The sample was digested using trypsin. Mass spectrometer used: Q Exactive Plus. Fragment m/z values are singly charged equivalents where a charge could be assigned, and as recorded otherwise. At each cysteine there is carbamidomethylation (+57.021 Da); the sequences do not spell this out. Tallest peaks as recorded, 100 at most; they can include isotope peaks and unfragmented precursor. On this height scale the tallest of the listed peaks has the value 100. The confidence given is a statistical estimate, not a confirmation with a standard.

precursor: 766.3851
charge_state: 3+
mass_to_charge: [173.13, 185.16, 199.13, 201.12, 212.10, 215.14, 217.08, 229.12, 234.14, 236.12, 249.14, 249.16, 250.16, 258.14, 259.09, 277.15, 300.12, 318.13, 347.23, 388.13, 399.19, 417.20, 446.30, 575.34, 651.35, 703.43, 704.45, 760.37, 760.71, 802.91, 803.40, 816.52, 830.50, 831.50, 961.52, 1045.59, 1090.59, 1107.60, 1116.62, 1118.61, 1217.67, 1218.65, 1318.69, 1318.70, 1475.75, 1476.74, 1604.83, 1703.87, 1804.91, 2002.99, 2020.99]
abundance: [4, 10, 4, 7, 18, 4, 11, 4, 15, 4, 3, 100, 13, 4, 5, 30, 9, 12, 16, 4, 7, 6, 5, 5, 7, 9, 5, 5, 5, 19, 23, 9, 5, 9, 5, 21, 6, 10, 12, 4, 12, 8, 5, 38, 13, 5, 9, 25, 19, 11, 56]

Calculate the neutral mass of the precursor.
The calculation (m/z − 1.00728) × 3 returns 2296.133 Da.

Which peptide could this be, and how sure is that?
YLTDTVEEETANDIKEVLSK, probability 99%

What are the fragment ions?
| m/z | ion |
|---|---|
| 173.13 | int. TV-CO |
| 201.12 | int. TV |
| 215.14 | y4-NH3++ |
| 217.08 | int. TD |
| 229.12 | int. VE |
| 234.14 | y2+ |
| 249.16 | a2+ |
| 250.16 | a2+ M+1 |
| 258.14 | int. KE |
| 259.09 | int. EE |
| 277.15 | b2+ |
| 300.12 | int. TDT-H2O |
| 318.13 | int. TDT |
| 347.23 | y3+ |
| 446.30 | y4+ |
| 575.34 | y5+ |
| 703.43 | y6+ |
| 760.37 | prec-H2O+++ |
| 802.91 | y14++ |
| 816.52 | y7+ |
| 1045.59 | y9+ |
| 1116.62 | y10+ |
| 1217.67 | y11+ |
| 1475.75 | y13+ |
| 1604.83 | y14+ |
| 1703.87 | y15+ |
| 1804.91 | y16+ |
| 2002.99 | y18-H2O+ |
| 2020.99 | y18+ |